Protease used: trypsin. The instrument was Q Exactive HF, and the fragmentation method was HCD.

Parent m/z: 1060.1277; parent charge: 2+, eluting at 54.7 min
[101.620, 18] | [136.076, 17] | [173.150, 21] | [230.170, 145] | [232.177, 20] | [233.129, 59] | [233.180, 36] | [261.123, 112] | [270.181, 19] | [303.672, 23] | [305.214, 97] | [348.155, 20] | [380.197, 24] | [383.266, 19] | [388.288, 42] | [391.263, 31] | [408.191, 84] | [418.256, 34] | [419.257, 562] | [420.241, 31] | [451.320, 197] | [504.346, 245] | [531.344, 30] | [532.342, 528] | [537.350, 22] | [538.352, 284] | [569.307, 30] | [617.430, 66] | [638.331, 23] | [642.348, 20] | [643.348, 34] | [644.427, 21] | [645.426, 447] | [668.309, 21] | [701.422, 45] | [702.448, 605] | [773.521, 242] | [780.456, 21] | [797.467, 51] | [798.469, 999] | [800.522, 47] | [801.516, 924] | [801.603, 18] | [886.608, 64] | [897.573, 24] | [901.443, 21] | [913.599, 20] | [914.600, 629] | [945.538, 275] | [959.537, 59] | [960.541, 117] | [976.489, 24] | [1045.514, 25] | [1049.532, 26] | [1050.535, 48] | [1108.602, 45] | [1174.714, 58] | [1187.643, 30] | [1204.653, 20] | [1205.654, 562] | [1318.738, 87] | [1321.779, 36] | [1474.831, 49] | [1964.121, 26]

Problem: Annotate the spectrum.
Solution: y1 +K[TMTpro] (451.32); y2 +S (538.35); y3 +Y (701.42); y4 +P (798.47); y5 +F (945.54); y6 +Y (1108.60); y7 +P (1205.65); y8 +I (1318.74); y10 +GV (1474.83); b1 +[TMTpro]-N (419.26); b2 +I (532.34); b3 +I (645.43); b4 +G (702.45); b5 +V (801.52); b6 +I (914.60); b8 +PY (1174.71); b9 +F (1321.78); y4-H2O (780.46); y7-H2O (1187.64); b6-NH3 (897.57); a1 (391.26); a2 (504.35); a3 (617.43); a5 (773.52); a6 (886.61); internal-PY-CO (233.13); internal-PY (261.12); internal-IGV (270.18); internal-PYS (348.16); internal-IIGV (383.27); internal-PYF (408.19); internal-PYFPY (668.31); imm. Y (136.08); tag ion (305.21)

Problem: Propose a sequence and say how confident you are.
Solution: [TMTpro]-NIIGVIPYFPYSK[TMTpro] (very high)